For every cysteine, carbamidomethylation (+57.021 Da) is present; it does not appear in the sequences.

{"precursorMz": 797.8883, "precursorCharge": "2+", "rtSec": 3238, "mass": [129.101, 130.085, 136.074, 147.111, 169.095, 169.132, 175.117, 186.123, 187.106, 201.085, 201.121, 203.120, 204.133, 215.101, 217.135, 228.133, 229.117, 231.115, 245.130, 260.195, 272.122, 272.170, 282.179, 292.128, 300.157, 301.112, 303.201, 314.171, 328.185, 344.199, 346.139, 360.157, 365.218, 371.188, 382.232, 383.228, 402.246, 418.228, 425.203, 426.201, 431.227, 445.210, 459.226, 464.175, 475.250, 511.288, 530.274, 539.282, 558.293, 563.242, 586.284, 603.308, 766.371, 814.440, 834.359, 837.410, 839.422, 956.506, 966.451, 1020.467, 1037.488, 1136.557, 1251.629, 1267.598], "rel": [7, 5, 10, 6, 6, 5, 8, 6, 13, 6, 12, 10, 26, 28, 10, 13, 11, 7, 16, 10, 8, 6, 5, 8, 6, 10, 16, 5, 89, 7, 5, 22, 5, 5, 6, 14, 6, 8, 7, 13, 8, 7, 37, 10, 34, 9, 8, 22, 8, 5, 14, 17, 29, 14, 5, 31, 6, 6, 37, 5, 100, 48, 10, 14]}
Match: VDLMVAEAYQGDVGK
Confidence: very strong
Formula: C69H111N17O24S
Intensity explained: 77%
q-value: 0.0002
Measured neutral mass: 1593.762 Da
Order not fixed by the main ion series: V1-D2
Explained peaks: 129.101 y1-H2O, 130.085 y1-NH3, 136.074 immonium Y, 147.111 y1, 186.123 y2-H2O, 187.106 a2, 201.085 internal-AE, 201.121 internal-DL-CO, 203.120 internal-MV-CO, 204.133 y2, 215.101 b2, 217.135 internal-LM-CO, 229.117 internal-DL, 231.115 internal-MV, 245.130 internal-LM, 272.122 internal-AEA, 292.128 internal-YQ, 300.157 internal-VAE, 301.112 internal-QGD, 303.201 y3, 328.185 b3, 344.199 internal-LMV, 360.157 internal-DLM, 418.228 y4, 459.226 b4, 464.175 internal-YQGD, 475.250 y5, 558.293 b5, 586.284 y6-NH3, 603.308 y6, 766.371 y7, 837.410 y8, 966.451 y9, 1020.467 y10-NH3, 1037.488 y10, 1136.557 y11, 1267.598 y12

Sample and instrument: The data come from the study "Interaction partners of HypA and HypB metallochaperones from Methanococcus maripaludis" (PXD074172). Sampled organism(s): Methanococcus maripaludis. The sample: material: Strep-Tactin affinity-purified protein complexes. Enzyme: trypsin. For these measurements the instrument was Orbitrap Fusion Lumos.